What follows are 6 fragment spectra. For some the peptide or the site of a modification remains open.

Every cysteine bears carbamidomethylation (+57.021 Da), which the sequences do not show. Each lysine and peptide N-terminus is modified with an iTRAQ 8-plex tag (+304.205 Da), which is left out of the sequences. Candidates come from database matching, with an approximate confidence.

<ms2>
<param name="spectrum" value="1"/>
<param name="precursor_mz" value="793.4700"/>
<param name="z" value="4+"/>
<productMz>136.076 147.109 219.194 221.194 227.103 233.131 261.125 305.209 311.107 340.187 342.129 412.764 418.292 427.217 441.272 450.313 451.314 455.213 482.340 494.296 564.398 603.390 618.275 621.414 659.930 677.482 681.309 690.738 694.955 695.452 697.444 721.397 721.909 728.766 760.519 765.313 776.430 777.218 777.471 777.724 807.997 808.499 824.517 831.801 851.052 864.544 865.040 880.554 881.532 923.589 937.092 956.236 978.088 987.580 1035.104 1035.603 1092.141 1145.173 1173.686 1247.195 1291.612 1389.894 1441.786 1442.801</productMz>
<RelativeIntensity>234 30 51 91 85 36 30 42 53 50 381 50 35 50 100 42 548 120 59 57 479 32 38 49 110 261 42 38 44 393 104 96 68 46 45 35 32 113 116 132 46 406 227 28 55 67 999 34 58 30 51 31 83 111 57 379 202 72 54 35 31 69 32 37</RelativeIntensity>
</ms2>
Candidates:
1) ILKANGLAPEIPEDLYM(ox)LIK selected as M+1, 99%
Backbone bonds with an ion: 14 of 19
Fragment ions: Imm-Y (136.076), int. PE (227.103), int. M(ox)L-CO (233.131), int. M(ox)L (261.125), intact tag (305.209), int. YM(ox) (311.107), int. PEI (340.187), int. PED (342.129), y4++ (412.764), b1 (418.292), y1 (451.314), int. IPED (455.213), b3++ (482.340), y5++ (494.296), y2 (564.398), b6++ (603.390), int. PEDLY (618.275), b7++ (659.930), y3 (677.482), int. PEIPED (681.309), b8++ (695.452), y9++ (721.397), y4-CH4SO (760.519), int. PEDLYM(ox) (765.313), prec-CH4SO++++ (777.218), prec-CH4SO++++ isotope (777.471), prec-CH4SO++++ 2nd isotope (777.724), b10++ (808.499), y4 (824.517), b11++ (865.040), b13++ (978.088), y5 (987.580), b14++ (1035.603), b15++ (1092.141), b16++ (1173.686), b17++ (1247.195), b8 (1389.894), y9 (1441.786), y9 isotope (1442.801)

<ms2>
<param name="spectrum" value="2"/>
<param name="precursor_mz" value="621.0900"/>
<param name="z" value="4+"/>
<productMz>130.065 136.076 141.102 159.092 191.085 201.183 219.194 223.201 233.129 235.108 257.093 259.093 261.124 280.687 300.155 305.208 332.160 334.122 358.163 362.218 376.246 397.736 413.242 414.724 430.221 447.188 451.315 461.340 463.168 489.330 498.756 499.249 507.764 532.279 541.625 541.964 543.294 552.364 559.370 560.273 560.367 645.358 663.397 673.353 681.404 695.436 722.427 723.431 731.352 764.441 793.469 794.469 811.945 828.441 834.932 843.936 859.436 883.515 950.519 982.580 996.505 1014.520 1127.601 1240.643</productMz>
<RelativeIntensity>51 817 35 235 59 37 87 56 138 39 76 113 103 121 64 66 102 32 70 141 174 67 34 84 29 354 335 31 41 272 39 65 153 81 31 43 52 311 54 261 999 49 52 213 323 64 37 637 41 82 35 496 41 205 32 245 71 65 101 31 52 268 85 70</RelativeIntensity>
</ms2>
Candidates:
1) AIAYAPYADLIWM(ox)ETK selected as M+1, 99%
Backbone bonds with an ion: 12 of 15
Fragment ions: Imm-Y (136.076), Imm-W (159.092), int. PY-CO (233.129), int. AY (235.108), int. PY (261.124), int. ADL (300.155), int. YAP (332.160), int. WM(ox) (334.122), b1 (376.246), y4++ (414.724), int. PYAD (447.188), y1 (451.315), a2 (461.340), b2 (489.330), y5-H2O++ (498.756), y5-NH3++ (499.249), y5++ (507.764), y2 (552.364), int. PYADL (560.273), b3 (560.367), y3-H2O (663.397), int. PYADLI (673.353), y3 (681.404), a4 (695.436), b4 (723.431), y4-CH4SO (764.441), b5 (794.469), y4 (828.441), y11-H2O++ (834.932), y11++ (843.936), y5-CH4SO (950.519), y14++ (996.505), y5 (1014.520), y6 (1127.601), b9 (1240.643)

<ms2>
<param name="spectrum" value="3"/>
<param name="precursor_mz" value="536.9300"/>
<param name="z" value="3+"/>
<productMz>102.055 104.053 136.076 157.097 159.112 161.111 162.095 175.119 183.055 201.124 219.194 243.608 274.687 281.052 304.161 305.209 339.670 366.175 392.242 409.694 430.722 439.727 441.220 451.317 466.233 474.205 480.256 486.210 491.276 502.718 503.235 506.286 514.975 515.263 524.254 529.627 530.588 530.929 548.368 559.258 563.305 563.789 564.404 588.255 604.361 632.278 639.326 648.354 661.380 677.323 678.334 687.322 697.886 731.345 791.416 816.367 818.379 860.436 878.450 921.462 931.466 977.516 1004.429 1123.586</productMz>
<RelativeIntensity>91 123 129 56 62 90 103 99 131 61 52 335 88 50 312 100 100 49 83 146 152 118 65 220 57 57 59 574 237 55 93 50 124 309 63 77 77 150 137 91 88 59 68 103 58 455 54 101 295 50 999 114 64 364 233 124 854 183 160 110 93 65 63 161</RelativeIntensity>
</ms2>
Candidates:
1) ADLGMEVM(ox)HER selected as M+1, 99%
Backbone bonds with an ion: 9 of 10
Fragment ions: Imm-E (102.055), Imm-M (104.053), y1 (175.119), y2 (304.161), y3 (441.220), y7++ (474.205), b2 (491.276), y8++ (502.718), prec-CH4SO+++ (515.263), y4-CH4SO (524.254), prec-H2O+++ (530.588), prec-NH3+++ (530.929), y9++ (559.258), y4 (588.255), b3 (604.361), b4 (661.380), y5 (687.322), y6 (816.367), b6 (921.462), y8 (1004.429)

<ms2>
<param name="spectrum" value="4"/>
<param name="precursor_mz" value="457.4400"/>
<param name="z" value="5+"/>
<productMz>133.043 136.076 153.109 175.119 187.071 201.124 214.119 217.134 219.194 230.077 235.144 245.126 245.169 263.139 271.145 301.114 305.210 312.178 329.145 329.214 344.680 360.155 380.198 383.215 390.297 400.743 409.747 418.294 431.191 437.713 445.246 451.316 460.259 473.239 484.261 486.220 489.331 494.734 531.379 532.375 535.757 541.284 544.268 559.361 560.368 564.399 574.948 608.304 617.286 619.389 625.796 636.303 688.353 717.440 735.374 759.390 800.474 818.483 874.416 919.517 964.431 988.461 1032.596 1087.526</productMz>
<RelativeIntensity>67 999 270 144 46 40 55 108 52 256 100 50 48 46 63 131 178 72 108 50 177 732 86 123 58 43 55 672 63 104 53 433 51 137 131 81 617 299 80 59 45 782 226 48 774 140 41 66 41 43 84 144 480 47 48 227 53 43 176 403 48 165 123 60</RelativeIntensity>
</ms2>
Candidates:
1) LAAPFDLYVNDAFGTAHR selected as M+1, 99%
Backbone bonds with an ion: 15 of 17
Fragment ions: Imm-Y (136.076), y1 (175.119), int. DA (187.071), int. VN (214.119), int. PF-CO (217.134), int. ND (230.077), int. YV-CO (235.144), int. PF (245.126), int. YV (263.139), y5++ (271.145), int. NDA (301.114), intact tag (305.210), y2 (312.178), int. VND (329.145), y6++ (344.680), int. PFD (360.155), y7++ (380.198), y3 (383.215), a1 (390.297), b1 (418.294), int. APFD (431.191), y8++ (437.713), int. PFDL (473.239), y4 (484.261), y9-NH3++ (486.220), b2 (489.331), y9++ (494.734), a3 (532.375), y10-NH3++ (535.757), y5 (541.284), y10++ (544.268), b3 (560.368), y15+++ (574.948), y11-NH3++ (617.286), y11++ (625.796), int. PFDLY (636.303), y6 (688.353), int. PFDLYV (735.374), y7 (759.390), y8 (874.416), b6 (919.517), y9 (988.461), b7 (1032.596), y10 (1087.526)

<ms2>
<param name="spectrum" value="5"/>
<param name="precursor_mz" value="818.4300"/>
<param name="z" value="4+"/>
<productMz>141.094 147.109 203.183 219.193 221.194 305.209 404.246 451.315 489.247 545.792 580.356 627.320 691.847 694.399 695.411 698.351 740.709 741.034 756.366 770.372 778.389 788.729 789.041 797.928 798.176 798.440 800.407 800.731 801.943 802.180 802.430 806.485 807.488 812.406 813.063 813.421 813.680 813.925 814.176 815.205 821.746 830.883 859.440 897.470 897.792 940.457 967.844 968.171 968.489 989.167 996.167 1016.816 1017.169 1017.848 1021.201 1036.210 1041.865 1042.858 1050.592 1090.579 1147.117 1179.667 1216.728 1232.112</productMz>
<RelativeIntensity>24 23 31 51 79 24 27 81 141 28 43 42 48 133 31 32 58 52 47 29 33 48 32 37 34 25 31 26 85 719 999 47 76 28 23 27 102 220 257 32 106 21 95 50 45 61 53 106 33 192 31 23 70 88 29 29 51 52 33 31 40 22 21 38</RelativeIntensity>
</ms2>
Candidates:
1) TREGNDLYEEM(ox)KESGVINEK selected as M+1, 99%
Backbone bonds with an ion: 13 of 19
Fragment ions: y4++ (404.246), y1 (451.315), b6++ (489.247), b7++ (545.792), y2 (580.356), b8++ (627.320), b9++ (691.847), y3 (694.399), b13+++ (740.709), b10++ (756.366), b15+++ (788.729), prec-CH4SO++++ (802.180), prec-CH4SO++++ isotope (802.430), y9++ (806.485), y4 (807.488), prec-H2O++++ (813.680), prec-NH3++++ (813.925), prec-NH3++++ isotope (814.176), b16+++ (821.746), b17+++ (859.440), b18+++ (897.470), b19+++ (940.457), y7 (1050.592), b7 (1090.579), y14++ (1147.117), y8 (1179.667), b16++ (1232.112)

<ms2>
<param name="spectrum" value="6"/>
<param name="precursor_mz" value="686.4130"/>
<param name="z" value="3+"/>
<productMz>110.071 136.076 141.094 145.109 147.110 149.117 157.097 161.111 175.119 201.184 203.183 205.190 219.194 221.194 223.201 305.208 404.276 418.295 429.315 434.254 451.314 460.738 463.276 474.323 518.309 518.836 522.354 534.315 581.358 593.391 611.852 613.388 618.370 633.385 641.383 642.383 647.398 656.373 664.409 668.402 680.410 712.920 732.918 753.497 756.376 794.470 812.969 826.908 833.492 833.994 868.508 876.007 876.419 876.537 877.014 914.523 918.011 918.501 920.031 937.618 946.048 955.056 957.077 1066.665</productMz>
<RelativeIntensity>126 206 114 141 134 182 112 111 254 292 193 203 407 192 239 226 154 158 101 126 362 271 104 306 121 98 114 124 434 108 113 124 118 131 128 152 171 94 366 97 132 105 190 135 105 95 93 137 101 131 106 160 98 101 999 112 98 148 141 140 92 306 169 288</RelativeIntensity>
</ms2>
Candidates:
1) SAAVIGGGLLGLEAAK plus a sodium ion in place of a proton (+21.982 Da), site not determined, 40%
Fragment ions: y1 (451.314), b2 (463.276), y2 (522.354), b3 (534.315), y3 (593.391), b4 (633.385), y11++ (656.373), prec-H2O+++ (680.410), y12++ (712.920), y15++ (833.492), y15++ isotope (833.994), y6 (914.523)

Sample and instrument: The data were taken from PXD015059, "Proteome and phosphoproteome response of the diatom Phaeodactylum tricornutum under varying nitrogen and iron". The material is from Phaeodactylum tricornutum. Enzyme used for proteolysis: trypsin. The instrument used was LTQ Orbitrap Velos.